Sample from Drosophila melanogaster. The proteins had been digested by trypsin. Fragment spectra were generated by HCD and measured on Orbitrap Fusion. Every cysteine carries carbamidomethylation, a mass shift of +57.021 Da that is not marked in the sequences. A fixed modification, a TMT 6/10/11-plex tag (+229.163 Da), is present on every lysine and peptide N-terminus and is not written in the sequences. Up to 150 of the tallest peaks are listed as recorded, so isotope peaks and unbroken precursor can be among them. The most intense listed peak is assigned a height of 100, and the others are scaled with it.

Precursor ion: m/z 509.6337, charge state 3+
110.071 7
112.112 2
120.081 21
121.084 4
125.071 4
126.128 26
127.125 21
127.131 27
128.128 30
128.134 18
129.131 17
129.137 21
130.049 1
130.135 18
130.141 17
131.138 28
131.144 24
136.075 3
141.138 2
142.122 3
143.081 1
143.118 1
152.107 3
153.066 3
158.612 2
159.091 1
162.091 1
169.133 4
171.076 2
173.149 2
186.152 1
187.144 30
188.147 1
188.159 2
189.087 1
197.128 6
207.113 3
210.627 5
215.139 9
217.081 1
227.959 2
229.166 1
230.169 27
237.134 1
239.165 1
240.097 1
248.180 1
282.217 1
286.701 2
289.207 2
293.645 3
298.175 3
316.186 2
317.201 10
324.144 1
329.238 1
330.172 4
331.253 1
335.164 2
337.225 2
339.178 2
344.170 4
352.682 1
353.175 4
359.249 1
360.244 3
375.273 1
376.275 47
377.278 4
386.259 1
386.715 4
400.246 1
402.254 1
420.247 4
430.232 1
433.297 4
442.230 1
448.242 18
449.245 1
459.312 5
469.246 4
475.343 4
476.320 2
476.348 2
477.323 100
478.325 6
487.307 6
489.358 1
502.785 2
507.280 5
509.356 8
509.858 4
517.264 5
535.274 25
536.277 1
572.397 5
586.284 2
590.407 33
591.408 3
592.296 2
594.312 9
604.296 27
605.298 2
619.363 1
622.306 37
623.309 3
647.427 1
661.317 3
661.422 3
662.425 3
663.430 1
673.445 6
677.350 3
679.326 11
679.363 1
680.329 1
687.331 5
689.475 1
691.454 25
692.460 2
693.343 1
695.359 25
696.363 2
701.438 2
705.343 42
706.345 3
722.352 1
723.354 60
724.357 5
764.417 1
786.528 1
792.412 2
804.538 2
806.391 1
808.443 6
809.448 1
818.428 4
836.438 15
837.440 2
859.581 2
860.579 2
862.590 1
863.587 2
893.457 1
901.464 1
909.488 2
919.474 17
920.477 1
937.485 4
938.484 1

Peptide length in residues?
The peptide is 10 residues long.

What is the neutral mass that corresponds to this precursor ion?
Computed: 1525.879 Da. Method: (m/z − 1.00728) × 3.

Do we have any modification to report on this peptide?
No reportable modification.

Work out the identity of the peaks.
[(376.275, "y1 +K"), (477.323, "y2 +T"), (239.165, "y2²⁺"), (590.407, "y3 +L"), (691.454, "y4 +T"), (804.538, "y5 +L"), (317.201, "b1 +S"), (448.242, "b2 +M"), (535.274, "b3 +S"), (622.306, "b4 +S"), (723.354, "b5 +T"), (836.438, "b6 +L"), (937.485, "b7 +T"), (359.249, "y1-NH3"), (459.312, "y2-H2O"), (572.397, "y3-H2O"), (286.701, "y3-H2O²⁺"), (673.445, "y4-H2O"), (337.225, "y4-H2O²⁺"), (786.528, "y5-H2O"), (430.232, "b2-H2O"), (517.264, "b3-H2O"), (604.296, "b4-H2O"), (705.343, "b5-H2O"), (818.428, "b6-H2O"), (919.474, "b7-H2O"), (289.207, "a1"), (420.247, "a2"), (507.280, "a3"), (594.312, "a4"), (695.359, "a5"), (808.443, "a6"), (909.488, "a7"), (171.076, "internal-ST-H2O"), (187.144, "internal-TL-CO"), (189.087, "internal-ST"), (197.128, "internal-TL-H2O"), (215.139, "internal-TL"), (298.175, "internal-TLT-H2O"), (316.186, "internal-TLT"), (230.169, "cleaved tag"), (126.128, "reporter ion"), (127.125, "reporter ion"), (127.131, "reporter ion"), (128.128, "reporter ion"), (128.134, "reporter ion"), (129.131, "reporter ion"), (129.137, "reporter ion"), (130.135, "reporter ion"), (130.141, "reporter ion"), (131.138, "reporter ion"), (131.144, "reporter ion"), (188.147, "internal-TL-CO isotope"), (377.278, "y1 isotope"), (449.245, "b2 isotope"), (478.325, "y2 isotope"), (536.277, "b3 isotope"), (591.408, "y3 isotope"), (605.298, "b4-H2O isotope"), (623.309, "b4 isotope"), (692.460, "y4 isotope"), (696.363, "a5 isotope"), (706.345, "b5-H2O isotope"), (724.357, "b5 isotope"), (809.448, "a6 isotope"), (837.440, "b6 isotope"), (920.477, "b7-H2O isotope"), (938.484, "b7 isotope")]

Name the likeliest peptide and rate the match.
1. SMSSTLTLTK 0.99

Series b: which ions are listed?
b1, b2, b3, b4, b5, b6 and b7.

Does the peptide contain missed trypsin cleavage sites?
None present.